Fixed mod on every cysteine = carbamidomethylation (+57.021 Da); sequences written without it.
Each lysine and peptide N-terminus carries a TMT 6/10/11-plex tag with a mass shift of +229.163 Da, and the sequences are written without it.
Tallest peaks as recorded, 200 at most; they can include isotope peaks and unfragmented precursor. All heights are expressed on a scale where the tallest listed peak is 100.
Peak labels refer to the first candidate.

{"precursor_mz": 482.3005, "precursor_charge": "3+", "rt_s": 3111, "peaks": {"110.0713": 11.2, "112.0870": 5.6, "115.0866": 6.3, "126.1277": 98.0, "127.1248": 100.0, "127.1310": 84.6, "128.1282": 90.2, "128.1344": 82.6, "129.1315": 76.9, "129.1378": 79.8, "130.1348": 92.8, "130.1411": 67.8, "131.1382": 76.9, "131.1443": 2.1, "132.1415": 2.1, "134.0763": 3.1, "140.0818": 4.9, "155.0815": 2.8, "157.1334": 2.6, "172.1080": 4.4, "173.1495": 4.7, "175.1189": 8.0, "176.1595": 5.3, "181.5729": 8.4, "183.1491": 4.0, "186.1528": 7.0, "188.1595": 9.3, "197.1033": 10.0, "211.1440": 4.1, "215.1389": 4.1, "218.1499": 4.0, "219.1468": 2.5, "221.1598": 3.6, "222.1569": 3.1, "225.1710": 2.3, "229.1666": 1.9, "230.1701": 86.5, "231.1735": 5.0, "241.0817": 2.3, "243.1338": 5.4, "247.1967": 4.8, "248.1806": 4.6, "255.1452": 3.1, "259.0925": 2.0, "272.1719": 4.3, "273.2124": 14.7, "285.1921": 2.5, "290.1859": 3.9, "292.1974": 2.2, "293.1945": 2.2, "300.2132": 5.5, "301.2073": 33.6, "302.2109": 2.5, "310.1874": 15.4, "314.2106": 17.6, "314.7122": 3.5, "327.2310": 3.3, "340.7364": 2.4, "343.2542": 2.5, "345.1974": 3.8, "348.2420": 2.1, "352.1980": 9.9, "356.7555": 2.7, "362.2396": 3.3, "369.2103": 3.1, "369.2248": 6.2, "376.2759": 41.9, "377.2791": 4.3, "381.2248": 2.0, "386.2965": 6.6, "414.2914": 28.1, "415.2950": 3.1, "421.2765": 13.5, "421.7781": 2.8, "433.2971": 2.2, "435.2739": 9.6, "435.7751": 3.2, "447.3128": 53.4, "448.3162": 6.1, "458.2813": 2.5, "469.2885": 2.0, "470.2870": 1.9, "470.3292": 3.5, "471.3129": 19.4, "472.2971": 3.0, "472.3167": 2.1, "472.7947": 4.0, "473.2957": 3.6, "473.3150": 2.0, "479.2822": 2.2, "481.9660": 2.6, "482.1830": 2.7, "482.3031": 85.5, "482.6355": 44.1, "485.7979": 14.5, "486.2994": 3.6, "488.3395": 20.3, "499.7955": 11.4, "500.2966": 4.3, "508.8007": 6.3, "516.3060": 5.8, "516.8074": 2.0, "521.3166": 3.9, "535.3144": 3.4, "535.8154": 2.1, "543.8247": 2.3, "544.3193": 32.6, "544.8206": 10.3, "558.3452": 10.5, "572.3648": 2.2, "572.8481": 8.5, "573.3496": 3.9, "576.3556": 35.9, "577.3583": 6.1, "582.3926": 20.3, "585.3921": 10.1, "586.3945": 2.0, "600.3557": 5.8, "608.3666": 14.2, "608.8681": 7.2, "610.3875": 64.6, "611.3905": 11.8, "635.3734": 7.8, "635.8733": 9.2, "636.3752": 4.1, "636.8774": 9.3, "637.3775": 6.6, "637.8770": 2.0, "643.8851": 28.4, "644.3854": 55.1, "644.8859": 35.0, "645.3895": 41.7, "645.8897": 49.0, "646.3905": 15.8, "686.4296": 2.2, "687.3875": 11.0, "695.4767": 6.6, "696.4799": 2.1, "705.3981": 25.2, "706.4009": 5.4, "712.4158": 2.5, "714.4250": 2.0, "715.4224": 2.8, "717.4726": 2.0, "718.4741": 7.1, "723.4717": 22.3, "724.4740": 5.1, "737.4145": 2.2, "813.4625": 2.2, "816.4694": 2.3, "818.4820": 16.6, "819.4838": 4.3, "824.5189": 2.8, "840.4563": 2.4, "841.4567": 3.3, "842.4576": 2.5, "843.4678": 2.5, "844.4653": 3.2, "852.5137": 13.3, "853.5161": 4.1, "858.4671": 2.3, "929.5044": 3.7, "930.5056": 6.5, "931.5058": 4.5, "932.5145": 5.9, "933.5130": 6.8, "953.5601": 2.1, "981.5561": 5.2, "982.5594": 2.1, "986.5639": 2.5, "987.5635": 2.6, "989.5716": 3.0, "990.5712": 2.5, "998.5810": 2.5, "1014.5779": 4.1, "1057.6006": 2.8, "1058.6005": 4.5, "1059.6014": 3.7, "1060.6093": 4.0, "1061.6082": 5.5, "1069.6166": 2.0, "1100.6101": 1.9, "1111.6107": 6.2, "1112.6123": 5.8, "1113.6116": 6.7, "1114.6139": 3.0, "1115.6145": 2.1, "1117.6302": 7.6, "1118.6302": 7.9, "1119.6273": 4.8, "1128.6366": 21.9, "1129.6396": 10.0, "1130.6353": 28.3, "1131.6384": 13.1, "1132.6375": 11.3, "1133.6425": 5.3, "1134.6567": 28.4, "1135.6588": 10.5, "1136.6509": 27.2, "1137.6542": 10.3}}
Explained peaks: 376.2759 is y1; 447.3128 is y2; 576.3556 is y3; 705.3981 is y4; 818.4820 is y5; 516.3060 is y7++; 572.8481 is y8++; 301.2073 is b1; 414.2914 is b2; 471.3129 is b3; 314.2106 is b4++; 435.2739 is b6++; 998.5810 is b7; 499.7955 is b7++; 1069.6166 is b8; 535.3144 is b8++; 558.3452 is y3-H2O; 687.3875 is y4-H2O; 479.2822 is y6-NH3++; 1014.5779 is y7-NH3; 610.3875 is b4-NH3; 723.4717 is b5-NH3; 362.2396 is b5-NH3++; 852.5137 is b6-NH3; 981.5561 is b7-NH3; 273.2124 is a1; 386.2965 is a2; 482.3031 is precursor+++; 112.0870 is imm. R-NH3; 230.1701 is cleaved tag; 126.1277 is reporter; 127.1248 is reporter; 127.1310 is reporter; 128.1282 is reporter; 128.1344 is reporter; 129.1315 is reporter; 129.1378 is reporter; 130.1348 is reporter; 130.1411 is reporter; 131.1382 is reporter; 131.1443 is reporter; 132.1415 is reporter 13C; 231.1735 is cleaved tag 13C; 302.2109 is b1 13C; 314.7122 is b4++ 13C; 377.2791 is y1 13C; 415.2950 is b2 13C; 435.7751 is b6++ 13C; 448.3162 is y2 13C; 472.3167 is b3 13C; 482.6355 is precursor+++ 13C; 500.2966 is b7++ 13C; 516.8074 is y7++ 13C; 535.8154 is b8++ 13C; 573.3496 is y8++ 13C; 577.3583 is y3 13C; 611.3905 is b4-NH3 13C; 706.4009 is y4 13C; 724.4740 is b5-NH3 13C; 819.4838 is y5 13C; 853.5161 is b6-NH3 13C; 982.5594 is b7-NH3 13C
Plausible peptides:
1. ALGRLEEAK (99%)
Mods: only the fixed ones
Matched intensity: 62%
Bond coverage: 8 of 8
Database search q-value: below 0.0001
Order not shown by the fragments: none

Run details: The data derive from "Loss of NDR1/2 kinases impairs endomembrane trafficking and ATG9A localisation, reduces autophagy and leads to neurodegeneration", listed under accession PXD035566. The specimen is from Mus musculus. Sample details: strain: C57BL/6J background; material: hippocampus; time: postnatal day 20; extract: total proteome (phospho-enrichment flow-through), high-pH reversed-phase fraction; tmt mix: 5 control and 5 Ndr1/2 double knockout hippocampi; fraction: high-pH fraction 4. Proteolysis: trypsin. These are HCD spectra acquired on Orbitrap Eclipse.